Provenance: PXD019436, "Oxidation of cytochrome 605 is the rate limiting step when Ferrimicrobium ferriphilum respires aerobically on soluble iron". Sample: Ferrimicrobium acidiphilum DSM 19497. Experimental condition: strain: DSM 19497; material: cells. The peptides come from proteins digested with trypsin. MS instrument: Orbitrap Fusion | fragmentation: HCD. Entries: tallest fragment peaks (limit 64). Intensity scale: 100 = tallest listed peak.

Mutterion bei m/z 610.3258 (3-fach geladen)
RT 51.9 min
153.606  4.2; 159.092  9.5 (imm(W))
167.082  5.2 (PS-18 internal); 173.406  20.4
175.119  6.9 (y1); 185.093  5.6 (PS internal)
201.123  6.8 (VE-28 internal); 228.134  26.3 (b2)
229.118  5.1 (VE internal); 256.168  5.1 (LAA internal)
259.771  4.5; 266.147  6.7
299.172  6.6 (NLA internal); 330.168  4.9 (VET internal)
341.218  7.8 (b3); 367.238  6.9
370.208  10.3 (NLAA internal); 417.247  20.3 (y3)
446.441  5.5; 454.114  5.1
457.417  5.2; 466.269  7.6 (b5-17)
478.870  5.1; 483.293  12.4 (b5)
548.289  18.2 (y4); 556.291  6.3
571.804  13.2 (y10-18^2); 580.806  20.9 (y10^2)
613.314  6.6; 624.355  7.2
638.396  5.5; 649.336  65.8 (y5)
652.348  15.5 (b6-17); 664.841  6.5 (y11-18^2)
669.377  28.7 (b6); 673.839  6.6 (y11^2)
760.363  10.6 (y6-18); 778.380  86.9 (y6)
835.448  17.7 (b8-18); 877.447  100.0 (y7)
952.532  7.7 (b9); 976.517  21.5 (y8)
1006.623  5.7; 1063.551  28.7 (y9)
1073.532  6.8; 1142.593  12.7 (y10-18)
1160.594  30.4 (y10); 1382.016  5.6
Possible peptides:
#1 LNLAAWPSVVETMIER - confident
Modified residues: none | Calculated mass: 1827.9553 Da | Error: +0.1 ppm | Bond coverage: 12 of 15 | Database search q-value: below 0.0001 | Source protein: cysteine-S-conjugate beta-lyase (patB, A0A0D8FX10) | Protein positions: 366-381 | Species: Ferrimicrobium acidiphilum | Measured neutral mass: 1827.956 Da | Order not fixed by the main ion series: L1-N2, I14-E15